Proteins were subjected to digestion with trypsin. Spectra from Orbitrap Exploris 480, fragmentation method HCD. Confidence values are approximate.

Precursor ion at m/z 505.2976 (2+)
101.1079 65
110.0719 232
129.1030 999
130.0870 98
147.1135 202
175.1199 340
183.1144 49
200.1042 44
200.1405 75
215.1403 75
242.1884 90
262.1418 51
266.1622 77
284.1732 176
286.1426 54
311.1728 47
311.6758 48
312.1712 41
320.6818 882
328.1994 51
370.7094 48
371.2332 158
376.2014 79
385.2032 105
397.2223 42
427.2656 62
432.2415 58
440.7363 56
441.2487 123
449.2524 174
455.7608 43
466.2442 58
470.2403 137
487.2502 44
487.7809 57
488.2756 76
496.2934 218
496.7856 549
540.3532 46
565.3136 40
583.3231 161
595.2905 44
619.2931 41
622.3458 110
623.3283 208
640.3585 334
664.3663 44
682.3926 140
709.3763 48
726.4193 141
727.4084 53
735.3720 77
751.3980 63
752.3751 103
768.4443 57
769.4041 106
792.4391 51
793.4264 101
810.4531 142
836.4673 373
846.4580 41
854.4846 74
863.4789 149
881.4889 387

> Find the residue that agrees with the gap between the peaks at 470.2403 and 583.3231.
The spacing of 113.0828 matches leucine or isoleucine (L/I), whose residue mass is 113.0841.

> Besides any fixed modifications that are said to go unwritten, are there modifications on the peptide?
Nope.

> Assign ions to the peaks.
147.11 y1 +K, 284.17 y2 +H, 470.24 y4 +GE, 583.32 y5 +I, 682.39 y6 +V, 810.45 y7 +Q, 881.49 y8 +A, 441.25 y8²⁺, 200.14 b2 +KA, 328.20 b3 +Q, 427.27 b4 +V, 540.35 b5 +I, 726.42 b7 +GE, 863.48 b8 +H, 432.24 b8²⁺, 129.10 y1-H2O, 130.09 y1-NH3, 266.16 y2-H2O, 565.31 y5-H2O, 792.44 y7-H2O, 793.43 y7-NH3, 183.11 b2-NH3, 311.17 b3-NH3, 846.46 b8-NH3, 101.11 a1, 496.29 parent-H2O²⁺, 496.79 parent-NH3²⁺, 200.10 internal AQ, 110.07 imm(H)

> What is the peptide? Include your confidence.
KAQVIGEHK
Chance of being right: 0.99

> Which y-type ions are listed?
y1, y2, y4, y5, y6, y7 and y8.

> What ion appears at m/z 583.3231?
The peak at m/z 583.3231 is y5: the last 5 residues (IGEHK), charge 1+.

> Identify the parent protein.
Small ribosomal subunit protein uS15 (rpsO, A0A4P6HI97, Solidesulfovibrio carbinolicus), residues 8 to 16.